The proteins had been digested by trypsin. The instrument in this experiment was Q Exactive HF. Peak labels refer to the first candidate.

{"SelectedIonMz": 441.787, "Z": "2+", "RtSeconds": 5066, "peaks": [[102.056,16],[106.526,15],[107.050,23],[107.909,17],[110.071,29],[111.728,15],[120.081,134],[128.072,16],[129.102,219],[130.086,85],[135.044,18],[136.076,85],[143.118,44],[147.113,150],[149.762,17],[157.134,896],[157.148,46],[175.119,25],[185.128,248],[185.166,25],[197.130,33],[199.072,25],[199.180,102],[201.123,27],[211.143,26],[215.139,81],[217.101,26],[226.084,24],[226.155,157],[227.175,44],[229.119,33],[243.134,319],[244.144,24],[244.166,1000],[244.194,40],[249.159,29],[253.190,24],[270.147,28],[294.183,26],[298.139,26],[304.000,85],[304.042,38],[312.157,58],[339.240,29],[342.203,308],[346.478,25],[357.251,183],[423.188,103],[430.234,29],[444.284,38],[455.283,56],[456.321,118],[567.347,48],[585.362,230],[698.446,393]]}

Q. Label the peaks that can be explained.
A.
102.056 imm E
129.102 y1-H2O
130.086 y1-NH3
147.113 y1
157.134 a2
185.128 b2
199.180 LL-CO internal
201.123 EV-CO internal
211.143 LP internal
215.139 LE-CO internal
226.155 y2-H2O
227.175 LL internal
229.119 EV internal
243.134 LE internal
244.166 y2
339.240 y3-H2O
342.203 LEV internal
357.251 y3
456.321 y4
567.347 y5-H2O
585.362 y5
698.446 y6

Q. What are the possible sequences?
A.
- ALLEVLPK | high

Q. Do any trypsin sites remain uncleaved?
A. None present.

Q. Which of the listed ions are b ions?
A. b2.